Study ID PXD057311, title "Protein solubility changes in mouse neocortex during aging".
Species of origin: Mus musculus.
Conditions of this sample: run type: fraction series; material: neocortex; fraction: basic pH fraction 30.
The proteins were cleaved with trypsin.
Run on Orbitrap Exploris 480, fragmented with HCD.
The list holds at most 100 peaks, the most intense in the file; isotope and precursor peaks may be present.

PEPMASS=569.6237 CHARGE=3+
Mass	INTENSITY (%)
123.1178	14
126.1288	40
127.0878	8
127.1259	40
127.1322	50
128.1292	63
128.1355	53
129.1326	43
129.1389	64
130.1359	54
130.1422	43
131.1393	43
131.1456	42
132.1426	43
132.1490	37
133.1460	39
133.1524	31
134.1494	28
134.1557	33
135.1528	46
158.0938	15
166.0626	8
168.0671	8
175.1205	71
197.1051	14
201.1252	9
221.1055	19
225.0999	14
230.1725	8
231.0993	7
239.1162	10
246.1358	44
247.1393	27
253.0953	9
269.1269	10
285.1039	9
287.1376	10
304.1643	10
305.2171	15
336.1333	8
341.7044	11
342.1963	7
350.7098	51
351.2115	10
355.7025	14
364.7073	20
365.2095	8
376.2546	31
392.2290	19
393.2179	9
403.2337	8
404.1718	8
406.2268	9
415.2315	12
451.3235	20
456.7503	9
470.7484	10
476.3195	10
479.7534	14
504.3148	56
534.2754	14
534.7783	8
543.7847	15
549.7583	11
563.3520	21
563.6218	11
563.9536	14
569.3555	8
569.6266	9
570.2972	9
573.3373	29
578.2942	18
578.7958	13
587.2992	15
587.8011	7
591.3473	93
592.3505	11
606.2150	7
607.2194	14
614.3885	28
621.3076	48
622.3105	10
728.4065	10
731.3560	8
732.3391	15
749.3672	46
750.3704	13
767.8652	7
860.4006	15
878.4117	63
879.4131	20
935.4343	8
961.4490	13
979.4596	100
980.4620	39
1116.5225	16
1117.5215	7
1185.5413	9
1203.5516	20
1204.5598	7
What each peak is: 175.1205: y1; 304.1643: y2; 403.2337: y3; 534.2754: y4; 621.3076: y5; 749.3672: y6; 878.4117: y7; 979.4596: y8; 1116.5225: y9; 1203.5516: y10; 376.2546: b1; 504.3148: b2; 591.3473: b3; 728.4065: b4; 364.7073: b4^2+; 415.2315: b5^2+; 479.7534: b6^2+; 543.7847: b7^2+; 587.2992: b8^2+; 158.0938: y1-NH3; 287.1376: y2-NH3; 731.3560: y6-H2O; 732.3391: y6-NH3; 860.4006: y7-H2O; 961.4490: y8-H2O; 549.7583: y9-H2O^2+; 1185.5413: y10-H2O; 573.3373: b3-H2O; 355.7025: b4-H2O^2+; 406.2268: b5-H2O^2+; 470.7484: b6-H2O^2+; 578.2942: b8-H2O^2+; 476.3195: a2; 563.3520: a3; 563.6218: precursor-H2O^3+; 563.9536: precursor-NH3^3+; 569.6266: precursor^3+; 197.1051: int(SH-CO); 221.1055: int(HT-H2O); 225.0999: int(SH); 231.0993: int(TE); 239.1162: int(HT); 305.2171: cleaved tag; 126.1288: tag reporter; 127.1259: tag reporter; 127.1322: tag reporter; 128.1292: tag reporter; 128.1355: tag reporter; 129.1326: tag reporter; 129.1389: tag reporter; 130.1359: tag reporter; 130.1422: tag reporter; 131.1393: tag reporter; 131.1456: tag reporter; 132.1426: tag reporter; 132.1490: tag reporter; 133.1460: tag reporter; 133.1524: tag reporter; 134.1494: tag reporter; 134.1557: tag reporter; 135.1528: tag reporter; 365.2095: b4^2+ isotope; 578.7958: b8-H2O^2+ isotope; 587.8011: b8^2+ isotope; 592.3505: b3 isotope; 622.3105: y5 isotope; 750.3704: y6 isotope; 879.4131: y7 isotope; 980.4620: y8 isotope; 1117.5215: y9 isotope; 1204.5598: y10 isotope
Ranked matches:
- (tmtpro)-AQSHTEQSMVER: secure
Mods: a TMTpro tag on the N-terminus | Molecular formula: C63[13C]7H116N20[15N]2O25S | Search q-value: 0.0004 | Source protein: NEDD4-binding protein 1 (N4bp1, Q6A037) | Residues: 429-440 | Taxon: Mus musculus | Precursor neutral mass: 1705.849 Da